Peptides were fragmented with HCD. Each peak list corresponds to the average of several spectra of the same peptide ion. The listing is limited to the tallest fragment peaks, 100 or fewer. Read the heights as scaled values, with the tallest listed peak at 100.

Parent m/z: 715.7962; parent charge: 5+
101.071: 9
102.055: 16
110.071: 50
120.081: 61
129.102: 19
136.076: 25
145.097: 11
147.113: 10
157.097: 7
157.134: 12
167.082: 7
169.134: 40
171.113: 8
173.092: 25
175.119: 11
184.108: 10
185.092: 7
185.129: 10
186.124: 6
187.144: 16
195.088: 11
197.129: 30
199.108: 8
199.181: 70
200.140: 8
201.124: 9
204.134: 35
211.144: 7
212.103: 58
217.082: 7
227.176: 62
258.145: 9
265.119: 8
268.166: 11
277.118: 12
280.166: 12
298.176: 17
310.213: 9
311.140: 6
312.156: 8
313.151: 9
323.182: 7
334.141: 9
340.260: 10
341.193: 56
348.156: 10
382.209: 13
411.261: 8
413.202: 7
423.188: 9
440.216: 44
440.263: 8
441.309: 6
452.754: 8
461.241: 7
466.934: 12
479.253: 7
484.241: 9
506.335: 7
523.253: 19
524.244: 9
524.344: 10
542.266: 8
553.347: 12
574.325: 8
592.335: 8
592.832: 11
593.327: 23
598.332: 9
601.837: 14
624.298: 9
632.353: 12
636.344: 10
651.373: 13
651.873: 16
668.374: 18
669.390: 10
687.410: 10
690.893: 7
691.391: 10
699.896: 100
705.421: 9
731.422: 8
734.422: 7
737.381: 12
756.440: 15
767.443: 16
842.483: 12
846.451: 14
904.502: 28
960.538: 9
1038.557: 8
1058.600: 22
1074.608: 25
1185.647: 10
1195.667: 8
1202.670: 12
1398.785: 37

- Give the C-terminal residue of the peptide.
  That is lysine (K).

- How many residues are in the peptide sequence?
  Length: 33 residues.

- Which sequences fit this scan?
  - LLLTTYFEGVTPNLDTITALPVQGLHVDLVHGK, 0.99

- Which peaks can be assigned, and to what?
  immonium Q = 101.071, immonium E = 102.055, immonium H = 110.071, immonium F = 120.081, y1-H2O = 129.102, immonium Y = 136.076, internal TA-CO = 145.097, y1 = 147.113, internal GV = 157.097, internal AL-CO = 157.134, internal PV-CO = 169.134, internal GL = 171.113, internal TA = 173.092, internal PN-CO = 184.108, internal AL = 185.129, y2-H2O = 186.124, internal HG = 195.088, internal PV = 197.129, internal TP = 199.108, a2 = 199.181, internal VT = 201.124, y2 = 204.134, internal LP = 211.144, internal PN = 212.103, internal DT = 217.082, b2 = 227.176, internal GVT = 258.145, internal TY = 265.119, internal FE = 277.118, internal VTP-H2O = 280.166, internal VTP = 298.176, internal LPV = 310.213, internal YF = 311.140, internal TPN = 313.151, y3-H2O = 323.182, internal FEG = 334.141, b3 = 340.260, y3 = 341.193, internal PVQG = 382.209, internal PNLD = 440.216, y4 = 440.263, b4 = 441.309, y8 2+ = 452.754, y13 3+ = 466.934, internal LTTY = 479.253, b5-H2O = 524.344, y5 = 553.347, y11-H2O 2+ = 592.832, y11-NH3 2+ = 593.327, y11 2+ = 601.837, internal PVQGLH = 632.353, y12 2+ = 651.373, y12 2+ isotope = 651.873, y6 = 668.374, b6-H2O = 687.410, y13-H2O 2+ = 690.893, y13-NH3 2+ = 691.391, y13 2+ = 699.896, b6 = 705.421, y14 2+ = 756.440, y7 = 767.443, y16 2+ = 842.483, y8 = 904.502, b9 = 1038.557, y10 = 1074.608, y11-NH3 = 1185.647, y11 = 1202.670, y13 = 1398.785

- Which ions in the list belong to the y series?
  y1, y2, y3, y4, y5, y6, y7, y8, y10, y11, y12, y13, y14 and y16.

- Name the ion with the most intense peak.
  The identity of the m/z 699.896 peak is y13 2+: the last 13 residues (PVQGLHVDLVHGK), charge 2+.

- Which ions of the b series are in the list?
  b2, b3, b4, b6 and b9.